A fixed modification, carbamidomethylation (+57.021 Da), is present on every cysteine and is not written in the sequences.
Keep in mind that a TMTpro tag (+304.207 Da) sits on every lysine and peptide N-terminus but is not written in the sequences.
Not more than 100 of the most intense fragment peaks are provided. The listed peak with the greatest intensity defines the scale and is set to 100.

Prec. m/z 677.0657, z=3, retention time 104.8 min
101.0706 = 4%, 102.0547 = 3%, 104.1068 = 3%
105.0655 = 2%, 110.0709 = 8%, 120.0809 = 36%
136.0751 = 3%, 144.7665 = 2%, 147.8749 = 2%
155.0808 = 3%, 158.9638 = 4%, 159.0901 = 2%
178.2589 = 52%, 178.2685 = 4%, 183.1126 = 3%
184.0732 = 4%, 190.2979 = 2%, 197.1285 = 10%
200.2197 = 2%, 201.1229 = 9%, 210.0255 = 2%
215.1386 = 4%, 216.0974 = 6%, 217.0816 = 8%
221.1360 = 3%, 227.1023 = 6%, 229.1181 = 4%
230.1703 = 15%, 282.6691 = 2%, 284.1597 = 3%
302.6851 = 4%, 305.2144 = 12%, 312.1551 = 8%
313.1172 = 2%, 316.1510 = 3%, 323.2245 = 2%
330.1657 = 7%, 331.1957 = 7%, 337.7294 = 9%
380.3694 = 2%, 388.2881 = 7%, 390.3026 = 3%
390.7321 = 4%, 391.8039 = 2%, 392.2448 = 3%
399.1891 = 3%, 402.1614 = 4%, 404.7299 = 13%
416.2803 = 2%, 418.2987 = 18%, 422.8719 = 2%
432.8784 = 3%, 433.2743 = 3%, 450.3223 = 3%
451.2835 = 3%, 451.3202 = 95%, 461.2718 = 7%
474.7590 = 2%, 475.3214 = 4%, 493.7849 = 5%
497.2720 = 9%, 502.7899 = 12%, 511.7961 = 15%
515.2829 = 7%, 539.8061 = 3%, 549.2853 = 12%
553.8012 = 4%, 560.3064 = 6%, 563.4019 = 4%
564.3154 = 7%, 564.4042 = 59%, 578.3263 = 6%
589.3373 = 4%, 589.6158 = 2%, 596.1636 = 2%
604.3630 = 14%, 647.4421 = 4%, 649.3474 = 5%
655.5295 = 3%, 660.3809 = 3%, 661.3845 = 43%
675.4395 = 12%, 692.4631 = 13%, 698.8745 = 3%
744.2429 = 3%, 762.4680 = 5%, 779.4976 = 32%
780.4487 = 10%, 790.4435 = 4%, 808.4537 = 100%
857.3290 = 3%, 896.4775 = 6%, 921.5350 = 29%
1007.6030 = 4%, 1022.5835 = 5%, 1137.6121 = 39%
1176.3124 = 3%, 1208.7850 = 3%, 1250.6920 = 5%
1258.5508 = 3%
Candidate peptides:
* IGEGFLTDLSQLK (prob. 0.99)
Mods: only the fixed ones
Mass error: +0.0 ppm
Matched intensity: 62%
Precursor neutral mass: 2028.175 Da
Fragment annotation: 451.3202 = y(1) +K, 564.4042 = y(2) +L, 692.4631 = y(3) +Q, 779.4976 = y(4) +S, 1007.6030 = y(6) +DL, 418.2987 = b(1) +I, 475.3214 = b(2) +G, 604.3630 = b(3) +E, 661.3845 = b(4) +G, 808.4537 = b(5) +F, 921.5350 = b(6) +L, 1022.5835 = b(7) +T, 1137.6121 = b(8) +D, 1250.6920 = b(9) +L, 675.4395 = y(3)-NH3, 762.4680 = y(4)-NH3, 790.4435 = b(5)-H2O, 390.3026 = a(1), 183.1126 = int. LS-H2O, 197.1285 = int. LT-H2O, 201.1229 = int. LS, 215.1386 = int. LT, 216.0974 = int. SQ, 217.0816 = int. TD, 229.1181 = int. DL, 312.1551 = int. LTD-H2O, 316.1510 = int. DLS, 330.1657 = int. LTD, 101.0706 = Q immonium, 102.0547 = E immonium, 120.0809 = F immonium, 305.2144 = tag ion

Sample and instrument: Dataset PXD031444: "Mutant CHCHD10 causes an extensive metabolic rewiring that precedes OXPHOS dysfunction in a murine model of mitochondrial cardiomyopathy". This sample is of Mus musculus origin. Sample conditions: material: heart. The enzyme used for digestion was trypsin. Data were collected with HCD fragmentation on Orbitrap Fusion Lumos.